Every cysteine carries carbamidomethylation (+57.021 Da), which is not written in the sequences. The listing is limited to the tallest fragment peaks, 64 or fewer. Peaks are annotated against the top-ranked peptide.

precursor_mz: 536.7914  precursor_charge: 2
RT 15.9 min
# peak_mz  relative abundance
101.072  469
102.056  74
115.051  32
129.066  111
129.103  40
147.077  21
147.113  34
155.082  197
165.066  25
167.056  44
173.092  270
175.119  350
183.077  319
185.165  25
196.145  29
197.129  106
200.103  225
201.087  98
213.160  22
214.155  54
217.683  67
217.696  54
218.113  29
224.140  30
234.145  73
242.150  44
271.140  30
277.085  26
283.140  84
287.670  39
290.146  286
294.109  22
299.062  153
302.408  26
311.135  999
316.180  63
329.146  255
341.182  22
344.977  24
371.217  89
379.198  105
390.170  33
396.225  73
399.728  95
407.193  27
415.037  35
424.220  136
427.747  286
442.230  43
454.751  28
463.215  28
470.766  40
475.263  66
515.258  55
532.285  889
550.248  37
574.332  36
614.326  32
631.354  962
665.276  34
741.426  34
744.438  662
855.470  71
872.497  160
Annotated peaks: {"y1": 175.12, "y2": 290.15, "y3": 532.29, "y4": 631.35, "y4^2+": 316.18, "y5": 744.44, "y6": 872.50, "b2": 201.09, "b3": 329.15, "b4": 442.23, "y3-NH3": 515.26, "y4-NH3": 614.33, "y6-NH3": 855.47, "y6-H2O^2+": 427.75, "b2-H2O": 183.08, "b3-H2O": 311.14, "b4-H2O": 424.22, "a1": 102.06, "a2": 173.09, "int(LV-CO)": 185.17, "int(AQ)": 200.10, "int(LV)": 213.16, "int(QL-CO)": 214.16, "int(QL)": 242.15, "immonium Q": 101.07}
Shortlist:
1. EAQLVK(gg)DR [99%]
Modifications: a diglycine remnant of ubiquitin on K6
Calculated mass: 1071.5673 Da
Precursor error: +0.9 ppm
Cleavages seen: 6 of 7
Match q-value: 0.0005
Measured neutral mass: 1071.568 Da
Residues whose order the peaks leave open: E1-A2

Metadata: The sample originates from Homo sapiens. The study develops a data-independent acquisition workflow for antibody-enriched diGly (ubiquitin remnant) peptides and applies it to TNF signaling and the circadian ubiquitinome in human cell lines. Experimental condition: strain: U2OS; material: cells; treatment: MG132 (proteasome inhibitor); dose: 10 µM; time: 4 h; medium: DMEM with 10% fetal bovine serum; extract: diGly (K-ε-GG) antibody enrichment; fraction: pool P2. Cleavage enzyme: trypsin. Instrument and fragmentation method: Q Exactive, HCD.